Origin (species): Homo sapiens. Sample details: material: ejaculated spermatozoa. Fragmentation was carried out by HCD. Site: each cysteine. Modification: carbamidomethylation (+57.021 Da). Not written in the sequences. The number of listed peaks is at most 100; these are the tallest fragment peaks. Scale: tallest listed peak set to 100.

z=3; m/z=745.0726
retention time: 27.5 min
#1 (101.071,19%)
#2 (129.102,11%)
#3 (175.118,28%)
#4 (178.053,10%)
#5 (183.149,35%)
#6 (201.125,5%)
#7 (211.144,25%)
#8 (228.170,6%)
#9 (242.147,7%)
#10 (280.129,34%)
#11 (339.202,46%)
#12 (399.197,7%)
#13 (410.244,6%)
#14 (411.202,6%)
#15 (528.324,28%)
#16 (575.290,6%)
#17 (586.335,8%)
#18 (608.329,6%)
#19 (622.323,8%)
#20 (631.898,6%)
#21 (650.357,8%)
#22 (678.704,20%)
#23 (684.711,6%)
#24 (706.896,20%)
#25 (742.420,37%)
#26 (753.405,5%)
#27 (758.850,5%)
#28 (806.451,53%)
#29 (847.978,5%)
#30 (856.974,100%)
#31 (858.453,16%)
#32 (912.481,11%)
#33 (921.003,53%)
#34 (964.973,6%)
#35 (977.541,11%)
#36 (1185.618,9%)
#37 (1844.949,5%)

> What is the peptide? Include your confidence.
(pyro)-QAPLQTQALQTASLRDGPAKR
Posterior probability: 0.99

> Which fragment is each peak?
175.12 is y(1), 528.32 is y(5), 586.34 is y(11)++, 650.36 is y(12)++, 706.90 is y(13)++, 742.42 is y(14)++, 806.45 is y(15)++, 856.97 is y(16)++, 921.00 is y(17)++, 977.54 is y(18)++, 280.13 is b(3), 622.32 is b(6), 847.98 is y(16)-H2O++, 912.48 is y(17)-NH3++, 183.15 is int. PL-CO, 201.13 is int. SL, 211.14 is int. PL, 339.20 is int. PLQ, 101.07 is imm Q

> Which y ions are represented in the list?
y1, y5, y11, y12, y13, y14, y15, y16, y17 and y18.

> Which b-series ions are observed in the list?
b3 and b6.

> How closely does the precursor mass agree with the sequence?
Computed m/z 745.0731, giving -0.7 ppm error.